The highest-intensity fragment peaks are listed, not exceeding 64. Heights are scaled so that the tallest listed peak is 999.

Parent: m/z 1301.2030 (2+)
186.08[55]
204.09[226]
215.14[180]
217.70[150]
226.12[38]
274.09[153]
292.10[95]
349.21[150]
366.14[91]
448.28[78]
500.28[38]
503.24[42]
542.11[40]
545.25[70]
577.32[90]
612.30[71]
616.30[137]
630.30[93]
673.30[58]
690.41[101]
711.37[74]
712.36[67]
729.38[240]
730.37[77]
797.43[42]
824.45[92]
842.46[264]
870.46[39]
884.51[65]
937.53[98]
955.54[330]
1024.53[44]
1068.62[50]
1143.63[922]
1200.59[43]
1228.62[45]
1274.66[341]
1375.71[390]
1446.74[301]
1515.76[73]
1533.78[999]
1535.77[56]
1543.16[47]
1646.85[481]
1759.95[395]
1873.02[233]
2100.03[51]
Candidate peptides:
1. LATDTQVILLSATMPQEVLEVTTK [confident, 99%]
Elemental formula: C114H197N27O39S; Explained intensity: 76%; Bond coverage: 13 of 23; Taxon: Danio rerio
What each peak is:
186.08[55] n/a
204.09[226] n/a
215.14[180] n/a
217.70[150] n/a
226.12[38] n/a
274.09[153] n/a
292.10[95] n/a
349.21[150] y3
366.14[91] n/a
448.28[78] y4
500.28[38] n/a
503.24[42] n/a
542.11[40] n/a
545.25[70] n/a
577.32[90] y5
612.30[71] b6-18
616.30[137] n/a
630.30[93] b6
673.30[58] n/a
690.41[101] y6
711.37[74] b7-18
712.36[67] b7-17
729.38[240] b7
730.37[77] n/a
797.43[42] n/a
824.45[92] b8-18
842.46[264] b8
870.46[39] n/a
884.51[65] n/a
937.53[98] b9-18
955.54[330] b9
1024.53[44] n/a
1068.62[50] b10
1143.63[922] y10
1200.59[43] n/a
1228.62[45] n/a
1274.66[341] y11
1375.71[390] y12
1446.74[301] y13
1515.76[73] y14-18
1533.78[999] y14
1535.77[56] n/a
1543.16[47] n/a
1646.85[481] y15
1759.95[395] y16
1873.02[233] y17
2100.03[51] n/a

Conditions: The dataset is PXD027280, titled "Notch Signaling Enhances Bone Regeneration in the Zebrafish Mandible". This sample is of Danio rerio origin. The sample: material: regenerating mandible tissue. Proteins were proteolysed with trypsin. Spectrometer: Q Exactive HF. Charge deconvolution was applied to those fragments whose charge was readable.